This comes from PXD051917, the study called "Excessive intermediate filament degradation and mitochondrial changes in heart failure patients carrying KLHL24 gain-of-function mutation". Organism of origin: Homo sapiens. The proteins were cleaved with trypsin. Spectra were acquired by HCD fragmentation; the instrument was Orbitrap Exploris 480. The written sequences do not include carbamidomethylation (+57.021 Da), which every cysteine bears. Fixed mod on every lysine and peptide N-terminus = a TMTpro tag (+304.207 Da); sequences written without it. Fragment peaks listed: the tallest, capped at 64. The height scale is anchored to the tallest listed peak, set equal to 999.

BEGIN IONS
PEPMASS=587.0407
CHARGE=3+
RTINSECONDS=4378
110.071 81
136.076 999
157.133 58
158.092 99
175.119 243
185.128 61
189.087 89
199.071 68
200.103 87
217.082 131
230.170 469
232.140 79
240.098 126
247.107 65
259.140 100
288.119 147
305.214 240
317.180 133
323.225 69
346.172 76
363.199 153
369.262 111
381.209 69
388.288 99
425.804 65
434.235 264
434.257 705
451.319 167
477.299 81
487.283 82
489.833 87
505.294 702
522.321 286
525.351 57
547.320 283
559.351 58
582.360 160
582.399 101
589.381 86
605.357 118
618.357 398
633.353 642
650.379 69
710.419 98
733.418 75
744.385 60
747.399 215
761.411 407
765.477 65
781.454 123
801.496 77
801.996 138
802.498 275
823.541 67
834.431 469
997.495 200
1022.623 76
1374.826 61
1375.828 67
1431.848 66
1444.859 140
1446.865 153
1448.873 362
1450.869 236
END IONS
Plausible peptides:
#1 KLQAQMK, probability 0.90
Elemental formula: C60[13C]21H142N14[15N]6O19S
Monoisotopic mass: 1758.1007 Da
Backbone bonds with an ion: 6 of 6
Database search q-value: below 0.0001
Precursor neutral mass: 1758.100 Da
Peak labels:
305.214  whole tag
369.262  b1^2+
425.804  b2^2+
451.319  y1
489.833  b3^2+
525.351  b4^2+
582.360  y2
589.381  b5^2+
710.419  y3
781.454  y4
Probable second peptide in the scan: EAQQYSEALASTR/3 at m/z 586.64, with y1 175.119, y3 363.199, y4 434.235, b2 505.294, y5 547.320, y6 618.357, b3 633.353, y7 747.399, b4 761.411, y8 834.431, y9 997.495